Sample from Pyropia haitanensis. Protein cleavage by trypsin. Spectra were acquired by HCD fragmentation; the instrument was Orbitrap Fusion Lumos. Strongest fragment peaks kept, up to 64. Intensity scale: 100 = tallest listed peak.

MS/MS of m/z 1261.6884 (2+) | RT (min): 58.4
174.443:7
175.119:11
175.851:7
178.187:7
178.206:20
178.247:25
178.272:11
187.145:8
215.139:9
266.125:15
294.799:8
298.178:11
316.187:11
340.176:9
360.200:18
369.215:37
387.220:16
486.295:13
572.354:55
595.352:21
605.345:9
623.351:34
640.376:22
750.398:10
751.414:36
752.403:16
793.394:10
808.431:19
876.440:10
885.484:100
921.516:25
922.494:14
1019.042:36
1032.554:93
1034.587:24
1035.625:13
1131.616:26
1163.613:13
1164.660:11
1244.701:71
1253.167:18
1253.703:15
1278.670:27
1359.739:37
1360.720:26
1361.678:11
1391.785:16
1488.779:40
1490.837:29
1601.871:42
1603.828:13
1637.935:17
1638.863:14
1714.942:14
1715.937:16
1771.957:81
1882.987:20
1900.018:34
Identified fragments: 175.12 (y1 +R); 360.20 (y3 +GQ); 572.35 (y5 +IV); 885.48 (y8 +PTD); 1032.55 (y9 +F); 1131.62 (y10 +V); 1244.70 (y11 +L); 1359.74 (y12 +D); 1488.78 (y13 +E); 1601.87 (y14 +L); 1714.94 (y15 +L); 1771.96 (y16 +G); 1900.02 (y17 +Q); 1019.04 (y18++ +H); 215.14 (b2 +TL); 316.19 (b3 +T); 387.22 (b4 +A); 486.30 (b5 +V); 623.35 (b6 +H); 751.41 (b7 +Q); 808.43 (b8 +G); 921.52 (b9 +L); 1034.59 (b10 +L); 1278.67 (b12 +ED); 1490.84 (b14 +LV); 1882.99 (y17-NH3); 298.18 (b3-H2O); 369.22 (b4-H2O); 605.35 (b6-H2O); 187.15 (a2); 595.35 (a6); 1253.17 (p-NH3++); 266.13 (internal-HQ); 1715.94 (y15 isotope)
Possible peptides: {"TLTAVHQGLLEDLVFPTDIVGQR": "confident, 99%"}
Molecular formula: C113H184N30O35; Error: +3.3 ppm; Intensity explained: 77%; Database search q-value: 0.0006; Measured neutral mass: 2521.362 Da; Residues whose order the peaks leave open: T1-L2, P16-D18, I19-V20, G21-Q22